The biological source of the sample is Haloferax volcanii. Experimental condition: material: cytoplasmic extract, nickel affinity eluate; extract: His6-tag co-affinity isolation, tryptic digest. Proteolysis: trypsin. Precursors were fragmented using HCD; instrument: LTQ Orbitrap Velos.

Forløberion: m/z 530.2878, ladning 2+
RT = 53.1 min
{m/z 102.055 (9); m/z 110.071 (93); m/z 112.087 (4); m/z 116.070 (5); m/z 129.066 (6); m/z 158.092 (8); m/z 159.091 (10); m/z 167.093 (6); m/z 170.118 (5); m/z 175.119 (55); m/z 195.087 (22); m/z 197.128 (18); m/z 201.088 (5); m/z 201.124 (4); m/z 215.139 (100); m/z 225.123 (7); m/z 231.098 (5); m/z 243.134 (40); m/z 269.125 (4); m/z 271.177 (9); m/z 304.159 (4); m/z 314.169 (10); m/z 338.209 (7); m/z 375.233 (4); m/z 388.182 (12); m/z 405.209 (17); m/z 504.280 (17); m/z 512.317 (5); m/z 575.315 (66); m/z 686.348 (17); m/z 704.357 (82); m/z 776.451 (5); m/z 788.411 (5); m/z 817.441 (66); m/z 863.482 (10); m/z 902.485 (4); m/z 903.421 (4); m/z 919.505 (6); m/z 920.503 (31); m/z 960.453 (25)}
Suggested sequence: EIIEAVTER
Certainty: very strong, 99%
PTMs: none; Molecular formula: C45H78N12O17; Error: +0.2 ppm; Share of listed intensity explained: 66%; Cleavages seen: 7 of 8; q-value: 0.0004; Protein: Aldehyde dehydrogenase family protein (FQA18_03455, A0A558GDX4); Location: 473-481; Observed mass: 1058.561 Da; Residues the ladder does not order: E1-I2
Peaks accounted for:
y(1)	175.119
y(2)	304.159
y(3)	405.209
y(4)	504.280
y(5)	575.315
y(6)	704.357
y(7)	817.441
b(2)	243.134
y(1)-NH3	158.092
y(3)-NH3	388.182
y(6)-H2O	686.348
b(2)-H2O	225.123
b(3)-H2O	338.209
a(1)	102.055
a(2)	215.139
EA internal	201.088
VT internal	201.124
TE internal	231.098
IEA internal	314.169
immonium R-NH3	112.087